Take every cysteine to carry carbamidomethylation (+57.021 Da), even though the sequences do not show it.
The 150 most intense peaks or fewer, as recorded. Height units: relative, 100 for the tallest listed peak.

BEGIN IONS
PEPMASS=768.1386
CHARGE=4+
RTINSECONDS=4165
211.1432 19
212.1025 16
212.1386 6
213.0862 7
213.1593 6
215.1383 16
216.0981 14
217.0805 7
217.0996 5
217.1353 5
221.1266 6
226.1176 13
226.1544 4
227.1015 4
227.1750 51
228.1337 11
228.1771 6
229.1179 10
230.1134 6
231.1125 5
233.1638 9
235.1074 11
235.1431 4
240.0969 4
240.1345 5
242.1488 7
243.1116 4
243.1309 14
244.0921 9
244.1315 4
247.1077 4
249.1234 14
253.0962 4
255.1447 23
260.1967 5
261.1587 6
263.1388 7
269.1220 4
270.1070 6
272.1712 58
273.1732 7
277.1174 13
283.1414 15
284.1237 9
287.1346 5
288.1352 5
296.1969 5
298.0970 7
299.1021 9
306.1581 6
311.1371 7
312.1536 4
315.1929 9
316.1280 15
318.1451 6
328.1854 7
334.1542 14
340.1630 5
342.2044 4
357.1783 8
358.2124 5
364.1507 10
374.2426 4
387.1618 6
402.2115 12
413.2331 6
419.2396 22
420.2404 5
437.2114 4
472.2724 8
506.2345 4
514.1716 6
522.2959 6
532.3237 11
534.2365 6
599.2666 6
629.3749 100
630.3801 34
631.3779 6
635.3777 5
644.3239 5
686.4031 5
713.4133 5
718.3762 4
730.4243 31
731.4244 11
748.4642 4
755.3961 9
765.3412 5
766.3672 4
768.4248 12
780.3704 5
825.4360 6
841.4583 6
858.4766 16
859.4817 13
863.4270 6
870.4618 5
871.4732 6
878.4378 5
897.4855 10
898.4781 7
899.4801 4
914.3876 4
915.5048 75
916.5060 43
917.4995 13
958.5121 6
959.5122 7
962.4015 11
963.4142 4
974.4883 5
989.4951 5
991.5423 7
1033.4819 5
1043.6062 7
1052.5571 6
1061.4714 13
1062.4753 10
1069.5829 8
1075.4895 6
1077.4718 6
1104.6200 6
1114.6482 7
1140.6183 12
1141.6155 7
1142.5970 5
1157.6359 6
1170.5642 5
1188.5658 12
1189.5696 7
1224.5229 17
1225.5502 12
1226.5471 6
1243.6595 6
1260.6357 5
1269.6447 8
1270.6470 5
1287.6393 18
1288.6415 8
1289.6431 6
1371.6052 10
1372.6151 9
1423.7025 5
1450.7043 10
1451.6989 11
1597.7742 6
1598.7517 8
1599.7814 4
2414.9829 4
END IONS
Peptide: unassigned

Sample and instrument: Digestion protease: trypsin. The data were collected using HCD fragmentation.